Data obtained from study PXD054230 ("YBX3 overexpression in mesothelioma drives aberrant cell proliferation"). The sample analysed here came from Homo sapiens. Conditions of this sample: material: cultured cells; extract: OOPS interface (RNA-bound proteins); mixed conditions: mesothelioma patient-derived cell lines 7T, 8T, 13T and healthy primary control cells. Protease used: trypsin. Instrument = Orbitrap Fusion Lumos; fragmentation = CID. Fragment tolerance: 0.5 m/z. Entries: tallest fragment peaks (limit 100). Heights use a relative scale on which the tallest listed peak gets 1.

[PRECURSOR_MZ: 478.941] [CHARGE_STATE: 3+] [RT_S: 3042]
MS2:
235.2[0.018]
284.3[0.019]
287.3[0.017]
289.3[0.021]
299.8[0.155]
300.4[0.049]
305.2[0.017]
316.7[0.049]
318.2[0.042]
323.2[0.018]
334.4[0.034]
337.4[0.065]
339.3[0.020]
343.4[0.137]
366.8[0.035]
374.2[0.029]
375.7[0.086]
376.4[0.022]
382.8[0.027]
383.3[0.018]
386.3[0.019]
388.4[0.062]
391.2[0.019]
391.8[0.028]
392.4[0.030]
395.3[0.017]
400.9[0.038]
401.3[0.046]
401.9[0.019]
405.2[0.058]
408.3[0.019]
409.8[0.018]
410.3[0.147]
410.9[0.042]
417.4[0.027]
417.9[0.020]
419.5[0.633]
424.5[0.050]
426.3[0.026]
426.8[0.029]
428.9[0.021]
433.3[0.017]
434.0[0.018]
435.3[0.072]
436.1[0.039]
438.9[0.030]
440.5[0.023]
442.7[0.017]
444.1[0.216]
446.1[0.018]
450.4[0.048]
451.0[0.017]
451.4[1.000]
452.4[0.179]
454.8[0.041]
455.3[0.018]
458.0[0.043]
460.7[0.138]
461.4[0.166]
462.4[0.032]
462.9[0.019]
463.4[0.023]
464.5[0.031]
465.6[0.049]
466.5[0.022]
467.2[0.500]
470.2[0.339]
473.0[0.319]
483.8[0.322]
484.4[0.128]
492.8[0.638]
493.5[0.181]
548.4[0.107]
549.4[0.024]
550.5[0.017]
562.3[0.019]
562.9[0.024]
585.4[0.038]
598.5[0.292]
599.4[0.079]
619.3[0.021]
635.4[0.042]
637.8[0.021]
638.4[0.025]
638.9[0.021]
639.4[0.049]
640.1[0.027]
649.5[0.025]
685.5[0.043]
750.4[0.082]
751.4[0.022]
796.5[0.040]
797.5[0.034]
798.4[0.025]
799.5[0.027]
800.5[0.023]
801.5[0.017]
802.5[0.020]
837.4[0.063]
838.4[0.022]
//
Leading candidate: K[TMTpro]DSDSFK[TMTpro] (confidence 0.40); or [TMTpro]-KDSDSFK[TMTpro] (confidence 0.10)
The peaks do not settle the modification site.
Measured neutral mass: 1433.801 Da
Fragment matches under the best match: 451.4 [y1], 598.5 [y2], 299.8 [y2²⁺], 685.5 [y3], 343.4 [y3²⁺], 444.1 [y5²⁺], 548.4 [b2], 635.4 [b3], 750.4 [b4], 375.7 [b4²⁺], 837.4 [b5], 419.5 [b5²⁺], 492.8 [b6²⁺], 410.3 [b5-H2O²⁺], 483.8 [b6-H2O²⁺], 473.0 [precursor-H2O³⁺], 452.4 [y1 13C], 549.4 [b2 13C], 599.4 [y2 13C], 751.4 [b4 13C], 838.4 [b5 13C]